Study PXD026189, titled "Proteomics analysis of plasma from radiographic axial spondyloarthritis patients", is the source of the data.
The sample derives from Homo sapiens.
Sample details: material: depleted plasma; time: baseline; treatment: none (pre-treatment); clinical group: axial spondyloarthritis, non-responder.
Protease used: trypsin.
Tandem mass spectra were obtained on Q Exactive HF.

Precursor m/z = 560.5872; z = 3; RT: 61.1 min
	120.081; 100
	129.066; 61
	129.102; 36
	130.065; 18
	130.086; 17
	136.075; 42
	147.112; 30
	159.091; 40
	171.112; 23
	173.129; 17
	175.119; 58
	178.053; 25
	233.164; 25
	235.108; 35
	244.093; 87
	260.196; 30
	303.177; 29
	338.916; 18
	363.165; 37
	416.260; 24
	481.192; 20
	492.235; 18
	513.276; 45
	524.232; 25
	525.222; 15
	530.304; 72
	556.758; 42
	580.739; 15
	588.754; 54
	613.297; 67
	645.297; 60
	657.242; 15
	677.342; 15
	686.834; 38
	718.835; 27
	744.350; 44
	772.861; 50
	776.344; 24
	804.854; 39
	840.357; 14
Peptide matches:
1. AGDFLEANYM(+15.99)NLQR and a sodium ion in place of a proton (+21.982 Da), position not fixed by the fragments [0.90]
Source protein: Complement C3 (C3, P01024) | Position in protein: 1172-1185 | Species: Homo sapiens | Precursor neutral mass: 1678.740 Da
Fragment ions: 120.081 (Imm-F); 244.093 (b3); 530.304 (y4); 613.297 (y10-CH4SO^2); 129.066 (b2); 645.297 (y10^2); 175.119 (y1); 588.754 (y9^2); 772.861 (y13-CH4SO^2); 513.276 (y4-NH3); 744.350 (y12-CH4SO^2); 136.075 (Imm-Y); 556.758 (y9-CH4SO^2); 804.854 (y13^2); 686.834 (y11-CH4SO^2); 303.177 (y2); 718.835 (y11^2); 776.344 (y12^2); 416.260 (y3); 677.342 (y5); 840.357 (b8)